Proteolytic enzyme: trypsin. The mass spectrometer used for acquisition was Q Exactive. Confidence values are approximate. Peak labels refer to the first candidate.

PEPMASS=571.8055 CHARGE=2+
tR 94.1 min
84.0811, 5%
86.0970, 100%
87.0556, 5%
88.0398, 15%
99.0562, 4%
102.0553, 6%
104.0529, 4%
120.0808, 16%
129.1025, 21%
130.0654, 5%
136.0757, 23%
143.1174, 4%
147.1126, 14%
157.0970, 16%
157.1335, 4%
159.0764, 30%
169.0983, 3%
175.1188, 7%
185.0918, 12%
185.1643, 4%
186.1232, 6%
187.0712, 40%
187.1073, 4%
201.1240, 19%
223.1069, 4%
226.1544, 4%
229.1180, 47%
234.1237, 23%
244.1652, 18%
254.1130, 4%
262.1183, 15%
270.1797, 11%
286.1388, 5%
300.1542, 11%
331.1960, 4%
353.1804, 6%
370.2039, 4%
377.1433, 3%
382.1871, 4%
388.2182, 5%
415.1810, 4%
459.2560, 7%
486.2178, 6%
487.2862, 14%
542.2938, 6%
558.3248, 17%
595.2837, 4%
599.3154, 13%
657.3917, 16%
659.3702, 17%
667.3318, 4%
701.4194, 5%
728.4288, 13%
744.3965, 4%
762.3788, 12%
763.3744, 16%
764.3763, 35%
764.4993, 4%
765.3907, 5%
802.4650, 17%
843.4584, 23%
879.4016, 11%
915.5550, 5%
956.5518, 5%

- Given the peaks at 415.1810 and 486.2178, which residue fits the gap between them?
  It works out to 71.0368, which fits alanine (A) (residue mass 71.0371).

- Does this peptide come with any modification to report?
  No, none.

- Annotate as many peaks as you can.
  147.1126 y1 +K
244.1652 y2 +P
331.1960 y3 +S
388.2182 y4 +G
459.2560 y5 +A
558.3248 y6 +V
657.3917 y7 +V
728.4288 y8 +A
843.4584 y9 +D
187.0712 b2 +DA
300.1542 b3 +L
415.1810 b4 +D
486.2178 b5 +A
129.1025 y1-H2O
226.1544 y2-H2O
370.2039 y4-H2O
88.0398 a1
159.0764 a2
157.0970 SP-CO internal
185.0918 SP internal
201.1240 LD-CO internal
229.1180 LD internal
270.1797 AVV internal
286.1388 DAV internal
84.0811 K-NH3 immonium
86.0970 L/I immonium

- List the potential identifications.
  DALDAVVAGSPK - almost certain, 99%

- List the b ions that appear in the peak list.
  b2, b3, b4 and b5.